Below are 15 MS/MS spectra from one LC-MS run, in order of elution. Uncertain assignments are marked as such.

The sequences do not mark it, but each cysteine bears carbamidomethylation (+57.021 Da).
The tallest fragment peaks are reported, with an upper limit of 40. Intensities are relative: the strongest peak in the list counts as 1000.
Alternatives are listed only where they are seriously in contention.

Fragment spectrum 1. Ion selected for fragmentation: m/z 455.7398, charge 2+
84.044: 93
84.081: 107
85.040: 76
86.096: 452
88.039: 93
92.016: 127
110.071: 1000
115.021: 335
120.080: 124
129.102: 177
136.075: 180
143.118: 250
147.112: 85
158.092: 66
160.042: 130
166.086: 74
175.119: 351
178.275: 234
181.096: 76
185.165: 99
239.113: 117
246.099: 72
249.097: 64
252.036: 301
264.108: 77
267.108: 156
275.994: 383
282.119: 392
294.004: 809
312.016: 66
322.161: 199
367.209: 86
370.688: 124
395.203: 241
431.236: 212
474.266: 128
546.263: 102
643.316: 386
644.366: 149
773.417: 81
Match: HEGLPTTR (95%)
Formula: C38H63N13O13; Cleavages seen: 4 of 7; Taxon: Homo sapiens; Termini: one end was not made by the enzyme
Ions assigned:
- immonium E-H2O, 84.044
- immonium L/I, 86.096
- immonium H, 110.071
- y1-NH3, 158.092
- y1, 175.119
- a2, 239.113
- b2-H2O, 249.097
- b2, 267.108
- y4, 474.266
- y6, 644.366
- y7, 773.417

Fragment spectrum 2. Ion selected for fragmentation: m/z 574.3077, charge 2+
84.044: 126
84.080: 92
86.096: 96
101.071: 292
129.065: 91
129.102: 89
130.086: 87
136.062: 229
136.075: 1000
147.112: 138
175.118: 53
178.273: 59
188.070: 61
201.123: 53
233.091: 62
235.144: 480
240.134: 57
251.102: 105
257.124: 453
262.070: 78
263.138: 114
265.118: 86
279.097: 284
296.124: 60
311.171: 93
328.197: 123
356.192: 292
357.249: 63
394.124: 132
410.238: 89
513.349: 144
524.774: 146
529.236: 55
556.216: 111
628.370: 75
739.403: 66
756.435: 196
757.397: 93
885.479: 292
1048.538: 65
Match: VYEQDRPLK (99%)
Formula: C51H82N14O16; Cleavages seen: 7 of 8; Taxon: Homo sapiens; Termini: one end was not made by the enzyme
Ions assigned:
- immonium E-H2O, 84.044
- immonium K-NH3, 84.080
- immonium L/I, 86.096
- immonium Q, 101.071
- y1-H2O, 129.102
- y1-NH3, 130.086
- immonium Y, 136.075
- y1, 147.112
- a2, 235.144
- b2, 263.138
- y3, 357.249
- y4, 513.349
- y8++, 524.774
- int(EQDR), 529.236
- y5, 628.370
- y6-NH3, 739.403
- y6, 756.435
- y7, 885.479
- y8, 1048.538

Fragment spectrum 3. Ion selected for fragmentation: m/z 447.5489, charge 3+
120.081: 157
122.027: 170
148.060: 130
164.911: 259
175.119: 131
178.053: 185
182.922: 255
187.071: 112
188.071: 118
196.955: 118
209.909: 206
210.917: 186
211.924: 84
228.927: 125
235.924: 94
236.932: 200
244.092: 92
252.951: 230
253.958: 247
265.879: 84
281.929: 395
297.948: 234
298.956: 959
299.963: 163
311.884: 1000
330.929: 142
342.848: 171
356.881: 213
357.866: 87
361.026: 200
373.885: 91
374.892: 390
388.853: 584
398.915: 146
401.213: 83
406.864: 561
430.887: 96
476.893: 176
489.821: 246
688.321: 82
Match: no peptide assigned

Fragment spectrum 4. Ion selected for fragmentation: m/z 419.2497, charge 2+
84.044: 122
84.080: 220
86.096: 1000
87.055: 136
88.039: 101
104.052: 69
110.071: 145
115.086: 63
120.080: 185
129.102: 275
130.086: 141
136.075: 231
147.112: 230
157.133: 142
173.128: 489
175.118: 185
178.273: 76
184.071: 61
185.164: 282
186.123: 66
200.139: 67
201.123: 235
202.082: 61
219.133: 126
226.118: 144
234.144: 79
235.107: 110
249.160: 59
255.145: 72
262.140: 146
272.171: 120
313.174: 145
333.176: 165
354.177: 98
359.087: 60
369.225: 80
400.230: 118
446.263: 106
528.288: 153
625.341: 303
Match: VLPQQPR (99%)
Formula: C37H64N12O10; Cleavages seen: 5 of 6; Taxon: Homo sapiens; Termini: one end was not made by the enzyme
Ions assigned:
- immonium Q-NH3, 84.044
- immonium L/I, 86.096
- y1, 175.118
- a2, 185.164
- y2-NH3, 255.145
- y2, 272.171
- y5++, 313.174
- int(PQQ), 354.177
- y3, 400.230
- y4, 528.288
- y5, 625.341

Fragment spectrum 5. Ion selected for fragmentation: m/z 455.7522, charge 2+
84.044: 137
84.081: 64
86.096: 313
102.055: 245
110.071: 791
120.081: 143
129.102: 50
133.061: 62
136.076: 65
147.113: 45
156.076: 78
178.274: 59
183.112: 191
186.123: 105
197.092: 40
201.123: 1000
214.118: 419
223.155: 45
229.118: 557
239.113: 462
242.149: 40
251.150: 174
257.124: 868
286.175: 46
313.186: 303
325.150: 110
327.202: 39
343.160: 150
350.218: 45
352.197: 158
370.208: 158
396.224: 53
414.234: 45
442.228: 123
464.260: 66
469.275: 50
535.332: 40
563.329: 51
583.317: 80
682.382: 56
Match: VEVNVIHT (99%)
Formula: C40H67N11O13; Cleavages seen: 6 of 7; Taxon: Homo sapiens; Termini: one end was not made by the enzyme
Ions assigned:
- immonium E-H2O, 84.044
- immonium L/I, 86.096
- y1-H2O, 102.055
- immonium H, 110.071
- int(VN-CO), 186.123
- a2, 201.123
- int(VN), 214.118
- int(IH-CO), 223.155
- b2, 229.118
- y2-H2O, 239.113
- int(IH), 251.150
- y2, 257.124
- int(VNV), 313.186
- int(EVN-H2O), 325.150
- int(NVI), 327.202
- int(EVN), 343.160
- int(VIH), 350.218
- y3-H2O, 352.197
- y3, 370.208
- b7++, 396.224
- a4, 414.234
- b4, 442.228
- int(NVIH), 464.260
- y4, 469.275
- y5, 583.317
- y6, 682.382

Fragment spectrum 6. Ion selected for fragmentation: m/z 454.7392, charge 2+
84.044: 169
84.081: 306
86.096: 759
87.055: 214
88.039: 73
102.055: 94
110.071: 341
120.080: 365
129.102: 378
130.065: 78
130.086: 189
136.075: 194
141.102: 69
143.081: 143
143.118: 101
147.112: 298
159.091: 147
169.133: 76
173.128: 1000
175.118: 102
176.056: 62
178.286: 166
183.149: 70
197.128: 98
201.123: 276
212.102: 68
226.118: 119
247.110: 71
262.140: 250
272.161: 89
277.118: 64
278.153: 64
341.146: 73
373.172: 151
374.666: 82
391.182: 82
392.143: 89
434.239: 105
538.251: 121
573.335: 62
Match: SLAVFEDK (99%)
Formula: C41H65N9O14; Cleavages seen: 6 of 7; Taxon: Homo sapiens; Termini: one end was not made by the enzyme
Ions assigned:
- immonium E-H2O, 84.044
- immonium K-NH3, 84.081
- immonium L/I, 86.096
- immonium D, 88.039
- immonium E, 102.055
- immonium F, 120.080
- y1-H2O, 129.102
- y1-NH3, 130.086
- y1, 147.112
- a2, 173.128
- b2, 201.123
- y2, 262.140
- b3, 272.161
- int(FE), 277.118
- y3-H2O, 373.172
- y3, 391.182
- int(FED), 392.143
- y4, 538.251

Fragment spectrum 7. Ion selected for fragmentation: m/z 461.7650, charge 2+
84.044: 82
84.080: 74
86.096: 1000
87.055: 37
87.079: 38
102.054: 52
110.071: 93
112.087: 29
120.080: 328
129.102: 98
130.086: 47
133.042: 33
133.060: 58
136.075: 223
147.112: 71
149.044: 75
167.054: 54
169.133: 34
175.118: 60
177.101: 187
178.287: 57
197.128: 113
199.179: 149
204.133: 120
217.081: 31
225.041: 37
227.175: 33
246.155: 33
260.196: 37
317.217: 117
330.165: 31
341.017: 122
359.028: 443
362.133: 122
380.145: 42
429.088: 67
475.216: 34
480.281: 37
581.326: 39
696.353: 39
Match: ILDTYLGK (95%)
Formula: C43H71N9O13; Cleavages seen: 6 of 7; Taxon: Homo sapiens; Termini: one end was not made by the enzyme
Ions assigned:
- immonium K-NH3, 84.080
- immonium L/I, 86.096
- y1-H2O, 129.102
- y1-NH3, 130.086
- immonium Y, 136.075
- y1, 147.112
- a2, 199.179
- y2, 204.133
- int(DT), 217.081
- b2, 227.175
- y3, 317.217
- int(LDT), 330.165
- int(DTY-H2O), 362.133
- int(DTY), 380.145
- y4, 480.281
- y5, 581.326
- y6, 696.353

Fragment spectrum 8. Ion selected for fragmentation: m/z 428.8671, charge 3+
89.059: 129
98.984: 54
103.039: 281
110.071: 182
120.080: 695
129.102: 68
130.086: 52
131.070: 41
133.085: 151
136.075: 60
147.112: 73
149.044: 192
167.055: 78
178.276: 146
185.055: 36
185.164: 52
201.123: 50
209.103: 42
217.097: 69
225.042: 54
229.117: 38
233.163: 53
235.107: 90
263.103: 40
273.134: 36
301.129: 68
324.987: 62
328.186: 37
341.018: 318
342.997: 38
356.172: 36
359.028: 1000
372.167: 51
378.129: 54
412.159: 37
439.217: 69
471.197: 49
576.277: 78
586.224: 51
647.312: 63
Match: IFDDFAHYEK (80%); else other (20%)
Ions assigned:
- immonium H, 110.071
- immonium F, 120.080
- y1-H2O, 129.102
- y1-NH3, 130.086
- immonium Y, 136.075
- y1, 147.112
- a2, 233.163
- int(FAH), 356.172
- int(AHY), 372.167
- int(FDD), 378.129
- y3, 439.217
- int(DFAH), 471.197
- y4, 576.277
- y5, 647.312

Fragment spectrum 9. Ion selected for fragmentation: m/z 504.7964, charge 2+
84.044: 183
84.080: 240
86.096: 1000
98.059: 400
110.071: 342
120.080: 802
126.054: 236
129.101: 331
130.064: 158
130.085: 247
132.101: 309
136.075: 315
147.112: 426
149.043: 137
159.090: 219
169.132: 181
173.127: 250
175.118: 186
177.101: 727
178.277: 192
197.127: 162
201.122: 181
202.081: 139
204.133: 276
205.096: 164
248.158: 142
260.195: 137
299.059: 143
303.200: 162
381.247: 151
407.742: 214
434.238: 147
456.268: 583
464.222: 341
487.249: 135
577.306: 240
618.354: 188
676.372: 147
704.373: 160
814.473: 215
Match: PPPVIAWTK (99%)
Formula: C50H77N11O11; Cleavages seen: 6 of 8; Taxon: Homo sapiens; Termini: one end was not made by the enzyme
Ions assigned:
- immonium K-NH3, 84.080
- immonium L/I, 86.096
- y1-H2O, 129.101
- y1-NH3, 130.085
- y1, 147.112
- immonium W, 159.090
- b2-H2O, 177.101
- y2, 248.158
- int(PVIA), 381.247
- y7++, 407.742
- y3, 434.238
- y8++, 456.268
- y5, 618.354
- y7, 814.473

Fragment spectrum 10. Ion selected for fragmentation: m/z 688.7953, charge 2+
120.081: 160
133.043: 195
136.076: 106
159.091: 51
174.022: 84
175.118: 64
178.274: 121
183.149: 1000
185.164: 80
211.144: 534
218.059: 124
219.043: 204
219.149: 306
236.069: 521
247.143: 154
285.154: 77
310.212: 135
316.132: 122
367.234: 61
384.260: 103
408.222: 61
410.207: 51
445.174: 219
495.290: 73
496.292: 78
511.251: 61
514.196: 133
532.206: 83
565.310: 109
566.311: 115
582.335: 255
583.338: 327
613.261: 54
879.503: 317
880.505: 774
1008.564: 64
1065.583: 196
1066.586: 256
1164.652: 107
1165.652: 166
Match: FVYTPAM[Oxidation]ESVCG (75%); else other (25%)
Ions assigned:
- immonium F, 120.081
- immonium C(cam), 133.043
- immonium Y, 136.076
- y2-H2O, 218.059
- a2, 219.149
- y2, 236.069
- b2, 247.143
- b3, 410.207
- b4, 511.251

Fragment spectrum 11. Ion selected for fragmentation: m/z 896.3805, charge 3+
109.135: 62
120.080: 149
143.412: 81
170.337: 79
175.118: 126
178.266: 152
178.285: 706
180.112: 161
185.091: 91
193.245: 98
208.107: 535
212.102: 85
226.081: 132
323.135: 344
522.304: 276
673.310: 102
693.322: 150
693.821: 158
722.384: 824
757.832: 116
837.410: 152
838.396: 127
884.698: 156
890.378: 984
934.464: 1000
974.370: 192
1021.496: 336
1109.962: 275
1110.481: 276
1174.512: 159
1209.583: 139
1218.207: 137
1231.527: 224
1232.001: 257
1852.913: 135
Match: QPNEGSSSQEEEGPSTSPDAESLFR with a sodium ion in place of a proton (+21.982 Da); the site is not settled (40%); else other (60%)
Ions assigned:
- immonium F, 120.080
- y1, 175.118
- int(PS), 185.091
- b2-H2O, 208.107
- int(PN), 212.102
- b3-NH3, 323.135
- y4, 522.304
- y13-H2O++, 673.310
- y6, 722.384
- y14++, 757.832
- y7, 837.410
- precursor-H2O+++, 890.378
- y8, 934.464
- y9, 1021.496
- y21++, 1109.962
- y22++, 1174.512
- y11, 1209.583
- y23++, 1231.527

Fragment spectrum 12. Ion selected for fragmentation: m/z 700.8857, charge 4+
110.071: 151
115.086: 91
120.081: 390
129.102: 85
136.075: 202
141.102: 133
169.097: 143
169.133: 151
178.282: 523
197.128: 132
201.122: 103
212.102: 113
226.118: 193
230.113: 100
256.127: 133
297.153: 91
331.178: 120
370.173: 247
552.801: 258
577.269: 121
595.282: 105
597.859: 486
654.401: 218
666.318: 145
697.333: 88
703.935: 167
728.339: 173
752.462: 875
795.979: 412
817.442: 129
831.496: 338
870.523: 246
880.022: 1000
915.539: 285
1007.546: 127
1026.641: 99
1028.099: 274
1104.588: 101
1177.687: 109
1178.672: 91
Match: AGTFPGSQPQAPASPVLPARPPPPPLPR (90%)
Formula: C129H202N36O34; Cleavages seen: 11 of 27; Taxon: Homo sapiens; Termini: one end was not made by the enzyme
Ions assigned:
- immonium F, 120.081
- int(AP-CO), 141.102
- int(AP), 169.097
- int(PV-CO), 169.133
- int(PV), 197.128
- b3-H2O, 212.102
- int(QP), 226.118
- b3, 230.113
- int(PAS), 256.127
- int(PGSQ), 370.173
- int(PGSQPQ), 595.282
- y11++, 597.859
- y12++, 654.401
- y13++, 703.935
- b8-H2O, 728.339
- y14++, 752.462
- y15++, 795.979
- y16++, 831.496
- y8, 870.523
- y17++, 880.022
- y18++, 915.539
- y20++, 1028.099
- y11-NH3, 1177.687

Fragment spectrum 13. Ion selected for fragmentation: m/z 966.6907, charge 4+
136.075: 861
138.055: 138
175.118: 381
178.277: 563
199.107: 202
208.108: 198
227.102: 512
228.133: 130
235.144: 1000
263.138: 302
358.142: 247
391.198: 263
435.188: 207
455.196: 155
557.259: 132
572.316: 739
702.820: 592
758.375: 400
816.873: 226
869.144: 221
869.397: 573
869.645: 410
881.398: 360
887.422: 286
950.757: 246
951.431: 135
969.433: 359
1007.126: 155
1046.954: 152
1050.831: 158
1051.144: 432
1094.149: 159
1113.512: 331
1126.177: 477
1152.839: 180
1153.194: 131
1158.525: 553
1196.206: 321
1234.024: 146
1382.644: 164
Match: YVQPPEMIGPMRPEQFSDEVEPATPEEGEPATQR with a sodium ion in place of a proton (+21.982 Da) (unlocalised) (40%); else other (60%)
Ions assigned:
- immonium Y, 136.075
- y1, 175.118
- int(TP), 199.107
- int(PE), 227.102
- int(VQ), 228.133
- a2, 235.144
- b2, 263.138
- int(PEM), 358.142
- b3, 391.198
- int(PPEM), 455.196
- y10++, 557.259
- y5, 572.316
- y7, 758.375
- y15++, 816.873
- y31++++, 869.144
- y8-H2O, 869.397
- y16++, 881.398
- y8, 887.422
- y26+++, 969.433
- y27+++, 1007.126
- y19-H2O++, 1046.954
- y10, 1113.512
- y30+++, 1126.177
- y31+++, 1158.525
- y13, 1382.644

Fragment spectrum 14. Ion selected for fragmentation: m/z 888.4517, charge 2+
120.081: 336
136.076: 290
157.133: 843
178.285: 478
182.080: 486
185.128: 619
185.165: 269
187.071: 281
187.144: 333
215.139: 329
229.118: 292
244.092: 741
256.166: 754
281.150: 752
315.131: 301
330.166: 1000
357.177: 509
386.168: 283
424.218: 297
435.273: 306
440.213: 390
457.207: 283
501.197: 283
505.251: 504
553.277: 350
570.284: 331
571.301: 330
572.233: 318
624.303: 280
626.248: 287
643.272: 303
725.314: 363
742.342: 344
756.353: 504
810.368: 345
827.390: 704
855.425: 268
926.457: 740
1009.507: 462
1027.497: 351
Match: VDTMASYEEVLHLLR (40%); else other (60%)
Ions assigned:
- immonium Y, 136.076

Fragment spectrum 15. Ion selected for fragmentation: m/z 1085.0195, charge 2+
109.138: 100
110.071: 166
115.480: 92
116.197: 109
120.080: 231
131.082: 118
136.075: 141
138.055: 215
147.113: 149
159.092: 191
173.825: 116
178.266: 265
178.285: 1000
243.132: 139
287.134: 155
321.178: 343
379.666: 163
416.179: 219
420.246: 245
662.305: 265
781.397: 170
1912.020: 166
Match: SAQEWNLEIESTFDVVSSK (90%)
Formula: C95H145N23O35; Cleavages seen: 5 of 18; Taxon: Homo sapiens
Ions assigned:
- immonium F, 120.080
- a2, 131.082
- y1, 147.113
- immonium W, 159.092
- b3, 287.134
- y3, 321.178
- b4, 416.179
- y4, 420.246

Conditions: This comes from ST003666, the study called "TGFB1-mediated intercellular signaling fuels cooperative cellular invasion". Organism: Homo sapiens. Sample conditions: material: conditioned medium; strain: follower subpopulation. The protease used was trypsin. Spectra were recorded on Thermo Orbitrap Fusion Lumos Tribrid using HCD fragmentation.